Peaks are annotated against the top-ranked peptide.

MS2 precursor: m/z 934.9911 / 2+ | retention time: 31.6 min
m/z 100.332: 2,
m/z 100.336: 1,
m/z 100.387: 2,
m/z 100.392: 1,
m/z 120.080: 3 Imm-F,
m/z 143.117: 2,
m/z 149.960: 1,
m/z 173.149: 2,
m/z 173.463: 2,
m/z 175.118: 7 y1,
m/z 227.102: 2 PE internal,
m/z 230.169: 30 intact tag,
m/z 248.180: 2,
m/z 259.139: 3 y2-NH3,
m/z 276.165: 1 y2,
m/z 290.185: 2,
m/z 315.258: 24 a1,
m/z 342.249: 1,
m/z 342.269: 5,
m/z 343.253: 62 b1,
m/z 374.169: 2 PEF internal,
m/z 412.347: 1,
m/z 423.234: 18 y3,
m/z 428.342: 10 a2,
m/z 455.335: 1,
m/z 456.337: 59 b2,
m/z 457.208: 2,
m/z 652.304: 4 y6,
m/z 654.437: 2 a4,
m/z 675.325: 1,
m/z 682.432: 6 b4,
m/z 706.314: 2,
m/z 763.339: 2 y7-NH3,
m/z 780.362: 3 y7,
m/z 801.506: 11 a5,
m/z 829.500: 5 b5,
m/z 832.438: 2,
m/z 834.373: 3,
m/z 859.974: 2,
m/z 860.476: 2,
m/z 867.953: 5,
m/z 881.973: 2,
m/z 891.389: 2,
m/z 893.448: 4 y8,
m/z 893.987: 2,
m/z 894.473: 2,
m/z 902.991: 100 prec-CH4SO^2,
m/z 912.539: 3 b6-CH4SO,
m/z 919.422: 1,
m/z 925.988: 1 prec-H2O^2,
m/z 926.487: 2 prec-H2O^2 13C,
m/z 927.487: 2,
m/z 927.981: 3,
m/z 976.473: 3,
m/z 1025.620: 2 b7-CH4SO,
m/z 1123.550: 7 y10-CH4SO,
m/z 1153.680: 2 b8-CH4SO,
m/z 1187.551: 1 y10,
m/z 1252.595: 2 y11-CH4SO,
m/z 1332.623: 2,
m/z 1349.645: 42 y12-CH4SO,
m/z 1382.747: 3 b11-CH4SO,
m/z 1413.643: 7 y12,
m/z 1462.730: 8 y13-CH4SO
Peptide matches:
- (+229.16)-IIPEFM(+15.99)LQGGDFTR [confident, 99%]
Chemical formula: C82[13C]4H134N19[15N]O24S
Precursor error: -1.5 ppm
Explained intensity: 87%
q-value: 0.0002
Protein match: Peptidyl-prolyl cis-trans isomerase (CTHT_0055370, G0SBZ8)
Organism: Chaetomium thermophilum
Neutral mass: 1867.968 Da
Residues the ladder does not order: P3-E4, G9-D11

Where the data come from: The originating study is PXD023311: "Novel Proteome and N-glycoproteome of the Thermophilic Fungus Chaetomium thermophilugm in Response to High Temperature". Derived from Thermochaetoides thermophila. Recorded for this sample: strain: CGMCC 3.17990; material: mycelium; medium: CCM medium; time: 3 days growth; temperature: 30, 50 and 55 °C mixed in one TMT set; fraction: 10. Digested with trypsin. The instrument in this experiment was Q Exactive Plus; ions were fragmented by HCD.